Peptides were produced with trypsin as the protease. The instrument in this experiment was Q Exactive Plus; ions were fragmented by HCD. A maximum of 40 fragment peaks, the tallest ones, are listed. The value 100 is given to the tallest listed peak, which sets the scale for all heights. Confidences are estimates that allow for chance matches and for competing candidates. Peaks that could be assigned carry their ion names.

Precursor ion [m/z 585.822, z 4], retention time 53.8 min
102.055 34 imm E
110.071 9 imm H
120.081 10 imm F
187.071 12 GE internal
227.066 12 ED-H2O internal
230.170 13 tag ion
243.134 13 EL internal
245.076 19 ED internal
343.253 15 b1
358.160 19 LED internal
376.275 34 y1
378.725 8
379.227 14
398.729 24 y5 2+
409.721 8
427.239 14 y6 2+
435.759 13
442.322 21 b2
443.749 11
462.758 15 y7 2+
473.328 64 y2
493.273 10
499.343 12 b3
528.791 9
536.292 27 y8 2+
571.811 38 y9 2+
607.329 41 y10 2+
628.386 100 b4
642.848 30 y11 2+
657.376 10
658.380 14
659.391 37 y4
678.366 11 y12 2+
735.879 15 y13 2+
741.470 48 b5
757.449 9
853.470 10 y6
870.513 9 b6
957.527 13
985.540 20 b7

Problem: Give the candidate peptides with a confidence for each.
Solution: [TMT6plex]-LVGELEDAAAAFAGHGEPK[TMT6plex]
Reliability: 99%

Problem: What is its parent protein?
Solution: Hemerythrin-like domain-containing protein (E8L03_18430, A0ABX6NJE7), residues 107 to 125; number of other genes with the same peptide: 1.

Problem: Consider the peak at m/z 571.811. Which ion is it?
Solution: mz=571.811; ion=y9 2+; description=the last 9 residues (AFAGHGEPK), charge 2+

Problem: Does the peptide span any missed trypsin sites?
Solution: It has none.

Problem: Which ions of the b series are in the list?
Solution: b1, b2, b3, b4, b5, b6 and b7.